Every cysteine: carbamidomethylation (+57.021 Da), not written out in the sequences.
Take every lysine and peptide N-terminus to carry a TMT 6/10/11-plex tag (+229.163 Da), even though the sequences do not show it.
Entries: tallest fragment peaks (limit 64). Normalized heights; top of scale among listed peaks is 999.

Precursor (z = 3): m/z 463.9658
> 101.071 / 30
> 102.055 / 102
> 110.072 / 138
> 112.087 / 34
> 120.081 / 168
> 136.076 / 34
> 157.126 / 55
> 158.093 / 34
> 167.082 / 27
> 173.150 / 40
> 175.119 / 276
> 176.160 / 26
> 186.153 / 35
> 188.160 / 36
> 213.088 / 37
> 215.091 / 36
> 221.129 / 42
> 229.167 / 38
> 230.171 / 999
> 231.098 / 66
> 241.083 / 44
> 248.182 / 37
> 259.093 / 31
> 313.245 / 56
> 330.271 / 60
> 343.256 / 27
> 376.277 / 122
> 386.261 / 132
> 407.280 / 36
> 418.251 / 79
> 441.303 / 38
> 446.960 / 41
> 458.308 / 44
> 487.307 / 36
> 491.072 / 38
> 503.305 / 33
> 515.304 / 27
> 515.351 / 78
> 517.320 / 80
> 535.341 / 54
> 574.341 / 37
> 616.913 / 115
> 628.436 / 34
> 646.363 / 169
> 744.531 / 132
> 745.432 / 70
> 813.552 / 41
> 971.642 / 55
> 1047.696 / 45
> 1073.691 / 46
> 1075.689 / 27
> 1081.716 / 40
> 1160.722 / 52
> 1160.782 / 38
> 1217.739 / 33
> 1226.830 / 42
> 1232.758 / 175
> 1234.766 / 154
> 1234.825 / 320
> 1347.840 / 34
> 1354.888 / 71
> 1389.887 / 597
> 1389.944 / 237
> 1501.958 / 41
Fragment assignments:
imm E	102.055
imm R-NH3	112.087
y1-NH3	158.093
y1	175.119
cleaved tag	230.171
b2	418.251
y2-NH3	515.351
b3	517.320
y3-NH3	628.436
b4	646.363
y4	744.531
b5	745.432
y7	1073.691
parent	1389.887
Ranking:
* STVEVIKR (confidence 99%)
PTMs: only the fixed ones | Monoisotopic mass: 1388.8757 Da | Bonds covered: 6 of 7 | Protein match: Dystonin (DST, Q03001) | Location: 5447-5454 | Species: Homo sapiens | Measured neutral mass: 1388.876 Da | Stretches of unproven order: I6-K7

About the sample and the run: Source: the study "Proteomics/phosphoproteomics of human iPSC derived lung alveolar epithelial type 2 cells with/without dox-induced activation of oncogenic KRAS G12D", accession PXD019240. The analysed material came from Homo sapiens. Sample conditions: strain: iPSC line with NKX2-1 GFP and SFTPC tdTomato reporters; material: iPSC-derived alveolar epithelial type 2 cells; genotype: doxycycline-inducible KRAS G12D in AAVS1; extract: whole proteome; tmt mix: doxycycline vs vehicle. Protease for the digest: trypsin. Measurements were performed with Q Exactive HF-X as the instrument. Where isotope peaks gave a fragment's charge, it was converted to its singly charged m/z.